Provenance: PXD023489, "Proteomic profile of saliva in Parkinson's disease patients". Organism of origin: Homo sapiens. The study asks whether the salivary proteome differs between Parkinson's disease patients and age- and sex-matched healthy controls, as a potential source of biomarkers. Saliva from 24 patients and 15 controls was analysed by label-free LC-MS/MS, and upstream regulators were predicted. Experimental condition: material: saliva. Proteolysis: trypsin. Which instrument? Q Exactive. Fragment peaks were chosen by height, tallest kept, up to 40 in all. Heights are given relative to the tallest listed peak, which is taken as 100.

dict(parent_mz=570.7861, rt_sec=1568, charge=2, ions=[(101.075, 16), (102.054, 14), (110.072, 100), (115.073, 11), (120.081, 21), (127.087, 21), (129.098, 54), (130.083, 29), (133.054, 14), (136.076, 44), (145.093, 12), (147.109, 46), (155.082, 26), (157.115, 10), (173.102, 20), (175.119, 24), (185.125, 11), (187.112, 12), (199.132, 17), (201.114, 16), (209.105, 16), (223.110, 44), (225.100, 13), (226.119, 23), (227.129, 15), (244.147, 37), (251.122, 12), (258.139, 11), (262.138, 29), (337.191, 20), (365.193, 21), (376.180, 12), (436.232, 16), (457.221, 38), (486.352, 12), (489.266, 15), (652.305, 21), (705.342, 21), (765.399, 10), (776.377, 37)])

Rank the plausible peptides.
GGIHATDLNDK
Estimated probability: 0.99

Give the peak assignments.
immonium H at 110.07 | y2 at 262.14 | b4 at 365.19 | y3 at 376.18 | b5 at 436.23 | y8++ at 457.22 | y4 at 489.27 | b7 at 652.31 | y6 at 705.34 | b8 at 765.40 | y7 at 776.38